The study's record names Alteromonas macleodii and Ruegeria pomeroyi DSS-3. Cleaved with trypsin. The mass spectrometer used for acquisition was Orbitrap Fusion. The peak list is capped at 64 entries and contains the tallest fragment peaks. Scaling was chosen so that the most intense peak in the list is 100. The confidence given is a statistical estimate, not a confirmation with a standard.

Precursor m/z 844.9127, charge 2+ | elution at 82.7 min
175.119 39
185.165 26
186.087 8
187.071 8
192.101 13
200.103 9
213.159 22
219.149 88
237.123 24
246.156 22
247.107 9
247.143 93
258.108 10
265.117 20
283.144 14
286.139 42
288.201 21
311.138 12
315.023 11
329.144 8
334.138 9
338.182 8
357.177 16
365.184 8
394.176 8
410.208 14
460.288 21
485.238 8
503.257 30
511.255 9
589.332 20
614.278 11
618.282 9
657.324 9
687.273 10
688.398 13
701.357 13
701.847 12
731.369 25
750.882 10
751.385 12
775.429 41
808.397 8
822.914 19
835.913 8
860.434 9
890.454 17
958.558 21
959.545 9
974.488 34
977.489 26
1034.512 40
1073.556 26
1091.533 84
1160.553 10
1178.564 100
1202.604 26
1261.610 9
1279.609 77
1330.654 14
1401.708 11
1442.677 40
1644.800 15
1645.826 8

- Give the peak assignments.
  {"175.12": "y1", "219.15": "a2", "237.12": "internal YT-CO", "247.11": "internal YT-H2O", "247.14": "b2", "265.12": "internal YT", "283.14": "internal FY-CO", "288.20": "y2", "311.14": "internal FY", "410.21": "b3", "460.29": "y4", "511.26": "b4", "589.33": "y5", "688.40": "y6", "775.43": "y7", "890.45": "y8", "977.49": "y9", "1034.51": "y10", "1091.53": "y11", "1160.55": "y12-H2O", "1178.56": "y12", "1261.61": "y13-H2O", "1279.61": "y13", "1442.68": "y14"}

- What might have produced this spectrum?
  VFYTSGGSDSVETALR, 0.99
Likely interfering peptide: ADVAQEVKDLDQEAR [z=2] - b2 187.07, y2 246.16, b3 286.14, b4 357.18, b5 485.24, y4 503.26, b6 614.28, y5 618.28, y6 731.37, y8 974.49, y9 1073.56, y10 1202.60, y11 1330.65